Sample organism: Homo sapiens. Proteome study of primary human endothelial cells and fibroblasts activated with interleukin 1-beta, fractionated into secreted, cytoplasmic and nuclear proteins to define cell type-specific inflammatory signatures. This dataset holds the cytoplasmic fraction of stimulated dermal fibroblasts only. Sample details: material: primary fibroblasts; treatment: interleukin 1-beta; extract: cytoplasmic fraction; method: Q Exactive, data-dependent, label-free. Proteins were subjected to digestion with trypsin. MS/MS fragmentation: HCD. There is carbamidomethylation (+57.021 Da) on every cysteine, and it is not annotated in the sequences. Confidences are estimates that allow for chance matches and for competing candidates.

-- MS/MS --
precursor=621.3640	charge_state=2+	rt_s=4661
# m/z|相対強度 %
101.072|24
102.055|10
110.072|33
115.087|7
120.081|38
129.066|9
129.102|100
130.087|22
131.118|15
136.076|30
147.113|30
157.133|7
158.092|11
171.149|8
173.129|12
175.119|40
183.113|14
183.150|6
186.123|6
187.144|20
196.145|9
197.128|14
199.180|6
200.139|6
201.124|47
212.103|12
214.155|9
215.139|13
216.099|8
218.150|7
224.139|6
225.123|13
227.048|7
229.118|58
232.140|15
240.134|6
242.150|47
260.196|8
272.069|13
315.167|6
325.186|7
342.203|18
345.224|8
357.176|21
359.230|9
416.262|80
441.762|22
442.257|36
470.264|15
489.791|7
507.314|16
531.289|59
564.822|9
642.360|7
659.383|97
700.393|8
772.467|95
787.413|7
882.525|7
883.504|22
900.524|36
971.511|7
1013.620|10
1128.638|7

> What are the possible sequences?
IDIQIKDAIGR
ID confidence: high
Also possible: none found

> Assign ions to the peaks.
imm Q 101.072, y_1-NH3 158.092, y_1 175.119, a_2 201.124, IQ-CO internal 214.155, b_2 229.118, y_2 232.140, IQ internal 242.150, KDA internal 315.167, b_3 342.203, y_3 345.224, DIQ internal 357.176, y_4 416.262, y_8-H2O²⁺ 441.762, y_8-NH3²⁺ 442.257, b_4 470.264, y_9²⁺ 507.314, y_5 531.289, y_10²⁺ 564.822, y_6-NH3 642.360, y_6 659.383, y_7 772.467, y_8-NH3 883.504, y_8 900.524, y_10 1128.638

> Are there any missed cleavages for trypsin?
The missed-cleavage count is 1, with no cut after K6.

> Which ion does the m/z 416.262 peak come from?
It is y_4 at m/z 416.262: the last 4 residues (AIGR), charge 1+.